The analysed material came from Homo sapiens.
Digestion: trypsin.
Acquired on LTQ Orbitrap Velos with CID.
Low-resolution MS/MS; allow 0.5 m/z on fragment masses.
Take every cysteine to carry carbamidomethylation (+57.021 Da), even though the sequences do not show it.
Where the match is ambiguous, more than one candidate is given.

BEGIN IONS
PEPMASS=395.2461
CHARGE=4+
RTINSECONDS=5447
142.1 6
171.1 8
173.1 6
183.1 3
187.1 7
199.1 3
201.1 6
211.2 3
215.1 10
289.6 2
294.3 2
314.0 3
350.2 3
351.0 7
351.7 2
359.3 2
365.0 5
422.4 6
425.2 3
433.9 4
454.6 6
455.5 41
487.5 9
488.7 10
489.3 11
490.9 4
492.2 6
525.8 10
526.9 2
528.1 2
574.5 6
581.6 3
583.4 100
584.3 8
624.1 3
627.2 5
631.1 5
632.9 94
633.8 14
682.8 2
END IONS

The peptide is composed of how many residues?
Length: 14 residues.

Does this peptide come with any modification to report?
Yes, namely a heavy SILAC label on K13 and a heavy SILAC label on K14.

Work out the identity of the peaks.
487.5 -> y(4) | 433.9 -> y(7)²⁺ +HEI | 525.8 -> y(9)²⁺ +AL | 583.4 -> y(10)²⁺ +D | 632.9 -> y(11)²⁺ +V | 455.5 -> y(12)³⁺ +V | 489.3 -> y(13)³⁺ +T | 215.1 -> b(2) +IT | 187.1 -> a(2)

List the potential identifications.
ITVVDALHEIPVK[Label:13C(6)15N(2)]K[Label:13C(6)15N(2)] (very high)

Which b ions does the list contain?
b2.